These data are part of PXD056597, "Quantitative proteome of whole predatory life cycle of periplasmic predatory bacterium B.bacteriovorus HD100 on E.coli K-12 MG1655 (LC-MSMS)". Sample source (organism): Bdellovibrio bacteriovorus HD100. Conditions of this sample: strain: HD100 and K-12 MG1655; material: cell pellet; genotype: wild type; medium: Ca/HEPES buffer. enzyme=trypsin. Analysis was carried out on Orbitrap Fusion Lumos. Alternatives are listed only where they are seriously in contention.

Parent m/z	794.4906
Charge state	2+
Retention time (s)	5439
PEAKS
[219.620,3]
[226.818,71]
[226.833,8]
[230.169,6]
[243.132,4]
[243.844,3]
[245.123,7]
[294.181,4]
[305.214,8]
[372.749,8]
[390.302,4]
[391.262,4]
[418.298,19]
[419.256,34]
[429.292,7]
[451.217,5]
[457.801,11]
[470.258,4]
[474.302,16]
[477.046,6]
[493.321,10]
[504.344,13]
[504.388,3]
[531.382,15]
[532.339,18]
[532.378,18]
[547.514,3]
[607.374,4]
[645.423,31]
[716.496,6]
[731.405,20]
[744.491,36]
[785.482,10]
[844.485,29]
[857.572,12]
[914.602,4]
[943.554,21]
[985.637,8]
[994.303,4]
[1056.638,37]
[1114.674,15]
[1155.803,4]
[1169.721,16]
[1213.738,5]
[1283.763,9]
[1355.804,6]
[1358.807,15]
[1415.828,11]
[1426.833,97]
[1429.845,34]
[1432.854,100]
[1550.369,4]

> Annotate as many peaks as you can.
y2-NH3: 245.123
cleaved tag: 305.214
a1: 391.262
b1: 419.256
y4: 474.302
a2: 504.344
b2: 532.339
b3: 645.423
a4: 716.496
y7: 731.405
b4: 744.491
p-H2O++: 785.482
y8: 844.485
b5: 857.572
b6: 914.602
y9: 943.554
b7: 985.637
y10: 1056.638
b8: 1114.674
y11: 1169.721
b9: 1213.738

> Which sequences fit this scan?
{"(tmtpro)-NILVIGAEVLSR": "99%"}

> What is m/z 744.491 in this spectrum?
That's b4 at m/z 744.491, in other words the first 4 residues (NILV), charge 1+.

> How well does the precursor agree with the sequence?
Computed m/z 794.4913, giving -0.9 ppm error.

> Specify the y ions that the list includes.
y4, y7, y8, y9, y10 and y11.

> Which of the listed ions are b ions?
b1, b2, b3, b4, b5, b6, b7, b8 and b9.